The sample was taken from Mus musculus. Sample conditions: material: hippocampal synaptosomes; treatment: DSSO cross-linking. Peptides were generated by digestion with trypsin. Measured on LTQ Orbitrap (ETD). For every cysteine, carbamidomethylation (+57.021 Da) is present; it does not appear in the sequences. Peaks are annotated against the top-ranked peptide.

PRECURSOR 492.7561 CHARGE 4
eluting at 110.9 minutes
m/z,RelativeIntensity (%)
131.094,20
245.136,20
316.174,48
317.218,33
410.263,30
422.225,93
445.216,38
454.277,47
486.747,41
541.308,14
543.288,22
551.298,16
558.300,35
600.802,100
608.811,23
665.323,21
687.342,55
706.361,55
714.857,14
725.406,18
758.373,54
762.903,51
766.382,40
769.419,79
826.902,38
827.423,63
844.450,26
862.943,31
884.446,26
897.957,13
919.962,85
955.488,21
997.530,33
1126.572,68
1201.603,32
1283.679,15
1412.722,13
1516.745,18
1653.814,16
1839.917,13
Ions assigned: 131.094 [z1 +K], 245.136 [z2 +N], 316.174 [z3 +A], 445.216 [z4 +E], 558.300 [z5 +L], 687.342 [z6 +E], 422.225 [z7^2+ +R], 486.747 [z8^2+ +E], 543.288 [z9^2+ +L], 600.802 [z10^2+ +D], 665.323 [z11^2+ +E], 714.857 [z12^2+ +V], 758.373 [z13^2+ +S], 826.902 [z14^2+ +H], 317.218 [c3 +LSV], 454.277 [c4 +H], 541.308 [c5 +S], 769.419 [c7 +VE], 884.446 [c8 +D], 997.530 [c9 +L], 1126.572 [c10 +E], 706.361 [c12^2+ +RE], 762.903 [c13^2+ +L], 827.423 [c14^2+ +E], 862.943 [c15^2+ +A], 919.962 [c16^2+ +N], 844.450 [z7+H], 1201.603 [z10+H], 1516.745 [z13+H], 1653.814 [z14+H], 1839.917 [z16+H]
Peptide matches:
- LSVHSVEDLERELEANK [0.99]
Modifications: none; Monoisotopic mass: 1966.9960 Da; Precursor error: -0.3 ppm; Protein: Golgi-associated PDZ and coiled-coil motif-containing protein (Gopc, Q8BH60); Protein's organism: Mus musculus; Neutral mass: 1966.995 Da; Residues the ladder does not order: L1-V3